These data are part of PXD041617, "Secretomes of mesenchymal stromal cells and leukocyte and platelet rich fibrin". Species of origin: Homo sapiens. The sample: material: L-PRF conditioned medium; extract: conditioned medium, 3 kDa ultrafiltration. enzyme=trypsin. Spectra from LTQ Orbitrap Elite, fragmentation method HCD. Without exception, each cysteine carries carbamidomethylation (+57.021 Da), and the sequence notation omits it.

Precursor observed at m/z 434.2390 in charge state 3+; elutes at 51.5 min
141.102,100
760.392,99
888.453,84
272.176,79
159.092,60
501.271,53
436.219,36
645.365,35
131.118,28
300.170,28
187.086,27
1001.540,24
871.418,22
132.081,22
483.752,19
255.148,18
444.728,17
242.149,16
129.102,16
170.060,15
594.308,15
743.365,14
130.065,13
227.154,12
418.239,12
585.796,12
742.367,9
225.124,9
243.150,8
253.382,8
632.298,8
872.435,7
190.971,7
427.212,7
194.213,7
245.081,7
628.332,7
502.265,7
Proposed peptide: LWLQDNIRDK (99%)
Mods: none; Formula: C58H93N17O17; Calculated mass: 1299.6935 Da; Share of listed intensity explained: 65%; Bond coverage: 6 of 9; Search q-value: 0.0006; Protein match: Integrin alpha-6 (ITGA6, P23229); Taxon: Homo sapiens; Observed mass: 1299.695 Da
Ion assignments: y1-H2O 129.102, immonium W 159.092, internal LQ 242.149, a2 272.176, b2 300.170, y3 418.239, y7-NH3++ 436.219, y7++ 444.728, y8++ 501.271, y9-NH3++ 585.796, y9++ 594.308, y5-NH3 628.332, y5 645.365, y6-NH3 743.365, y6 760.392, y7-NH3 871.418, y7 888.453, y8 1001.540